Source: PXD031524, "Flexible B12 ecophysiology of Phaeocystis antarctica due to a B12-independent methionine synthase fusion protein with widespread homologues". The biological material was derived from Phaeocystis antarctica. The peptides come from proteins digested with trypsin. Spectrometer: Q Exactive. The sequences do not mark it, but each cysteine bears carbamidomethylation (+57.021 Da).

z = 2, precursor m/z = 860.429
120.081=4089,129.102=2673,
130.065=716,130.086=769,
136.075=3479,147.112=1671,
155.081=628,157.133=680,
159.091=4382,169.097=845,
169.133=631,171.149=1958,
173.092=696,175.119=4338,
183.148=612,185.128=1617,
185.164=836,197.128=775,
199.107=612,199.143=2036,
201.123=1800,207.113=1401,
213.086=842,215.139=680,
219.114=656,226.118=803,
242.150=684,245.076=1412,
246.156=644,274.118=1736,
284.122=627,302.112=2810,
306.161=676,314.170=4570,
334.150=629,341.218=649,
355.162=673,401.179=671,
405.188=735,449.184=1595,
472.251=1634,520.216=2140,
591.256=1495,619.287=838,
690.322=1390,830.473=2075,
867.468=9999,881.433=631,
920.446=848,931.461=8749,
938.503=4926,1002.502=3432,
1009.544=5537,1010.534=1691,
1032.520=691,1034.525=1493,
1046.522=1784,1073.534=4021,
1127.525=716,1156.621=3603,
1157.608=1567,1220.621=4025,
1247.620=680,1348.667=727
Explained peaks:
120.081 → imm(F)
159.091 → imm(W)
171.149 → a2
175.119 → y1
199.143 → b2
314.170 → b3
355.162 → int(PEQ)
401.179 → int(VDW)
449.184 → int(DWF)
520.216 → int(DWFA)
867.468 → y8-64
931.461 → y8
938.503 → y9-64
1002.502 → y9
1009.544 → y10-64
1073.534 → y10
Putative peptide: VVDWFAAPEQAALM[+15.9949]R [99%]
Modifications: oxidation on M14 | Share of listed intensity explained: 51% | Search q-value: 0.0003 | Order taken from the database: W4-F5, P8-M14